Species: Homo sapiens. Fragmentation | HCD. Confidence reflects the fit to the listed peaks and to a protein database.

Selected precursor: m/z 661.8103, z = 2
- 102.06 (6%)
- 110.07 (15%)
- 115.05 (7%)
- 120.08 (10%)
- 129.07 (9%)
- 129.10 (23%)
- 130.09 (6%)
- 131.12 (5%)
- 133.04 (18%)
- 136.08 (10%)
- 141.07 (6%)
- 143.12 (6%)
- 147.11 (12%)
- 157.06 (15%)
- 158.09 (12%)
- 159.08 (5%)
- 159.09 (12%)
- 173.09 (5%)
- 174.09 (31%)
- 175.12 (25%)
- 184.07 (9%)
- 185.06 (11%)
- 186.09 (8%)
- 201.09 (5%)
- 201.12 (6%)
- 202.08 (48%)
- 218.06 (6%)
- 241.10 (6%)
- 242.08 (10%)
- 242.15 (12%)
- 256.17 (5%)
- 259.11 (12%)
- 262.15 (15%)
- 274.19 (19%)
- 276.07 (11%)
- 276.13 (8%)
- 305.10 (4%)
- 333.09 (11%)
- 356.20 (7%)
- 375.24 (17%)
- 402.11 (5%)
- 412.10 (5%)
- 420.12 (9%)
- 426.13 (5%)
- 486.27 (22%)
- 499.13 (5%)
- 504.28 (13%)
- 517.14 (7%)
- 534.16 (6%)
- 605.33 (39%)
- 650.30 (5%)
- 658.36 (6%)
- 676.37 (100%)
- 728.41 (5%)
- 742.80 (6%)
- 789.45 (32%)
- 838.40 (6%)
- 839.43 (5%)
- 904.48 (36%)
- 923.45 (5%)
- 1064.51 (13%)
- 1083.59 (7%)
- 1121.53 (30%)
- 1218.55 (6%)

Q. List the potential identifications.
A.
#1 NSGC(+57.02)DIATELSR [0.99]

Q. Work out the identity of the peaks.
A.
mz,ion
175.12,y1
262.15,y2
375.24,y3
504.28,y4
605.33,y5
676.37,y6
789.45,y7
904.48,y8
1064.51,y9
1121.53,y10
202.08,b2
259.11,b3
534.16,b5
158.09,y1-NH3
486.27,y4-H2O
658.36,y6-H2O
184.07,b2-H2O
185.06,b2-NH3
241.10,b3-H2O
242.08,b3-NH3
402.11,b4-NH3
517.14,b5-NH3
174.09,a2
173.09,AT internal
201.12,LS internal
218.06,GC(+57.02) internal
276.07,C(+57.02)D internal
305.10,SGC(+57.02) internal
333.09,GC(+57.02)D internal
420.12,SGC(+57.02)D internal
102.06,immonium E
133.04,immonium C(cam)

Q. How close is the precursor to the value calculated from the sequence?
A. The error is +9.7 ppm relative to the theoretical m/z of 661.8039.

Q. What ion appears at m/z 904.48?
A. Ion: y8. m/z: 904.48. Corresponds to the last 8 residues (DIATELSR), charge 1+.

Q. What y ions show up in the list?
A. y1, y2, y3, y4, y5, y6, y7, y8, y9 and y10.